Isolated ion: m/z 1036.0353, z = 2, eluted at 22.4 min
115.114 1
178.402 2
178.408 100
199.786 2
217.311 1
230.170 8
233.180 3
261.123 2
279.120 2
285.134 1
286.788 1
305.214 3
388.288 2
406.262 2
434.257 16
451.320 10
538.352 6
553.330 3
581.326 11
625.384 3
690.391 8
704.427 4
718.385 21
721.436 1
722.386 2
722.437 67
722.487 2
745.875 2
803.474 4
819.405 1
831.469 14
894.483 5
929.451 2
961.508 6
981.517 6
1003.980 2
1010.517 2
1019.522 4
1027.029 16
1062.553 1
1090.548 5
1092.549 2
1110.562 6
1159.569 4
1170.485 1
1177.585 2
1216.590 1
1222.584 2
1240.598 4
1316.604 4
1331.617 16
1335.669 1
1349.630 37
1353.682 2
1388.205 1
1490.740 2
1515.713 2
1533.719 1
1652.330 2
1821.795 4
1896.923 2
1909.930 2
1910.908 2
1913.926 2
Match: unassigned

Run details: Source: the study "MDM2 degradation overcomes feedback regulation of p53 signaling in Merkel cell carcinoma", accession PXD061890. Sample: Homo sapiens. The study tests whether degrading MDM2 (KTX-049, KT-253) activates p53 more potently than inhibiting it (DS-3032) in Merkel cell carcinoma. In this dataset, virus-positive MCC cell lines MKL-1 and WaGa were treated in triplicate with DMSO, KTX-049 or DS-3032 for 1 or 24 h. Their proteomes were profiled by TMT multiplexing, with each run being one fraction of a cell-line plex. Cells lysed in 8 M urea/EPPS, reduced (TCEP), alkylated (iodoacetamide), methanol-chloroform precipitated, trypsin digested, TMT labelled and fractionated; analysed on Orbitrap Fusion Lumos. The protein sample was treated with trypsin for digestion. Instrument used: Orbitrap Fusion Lumos. Fragmentation used: HCD.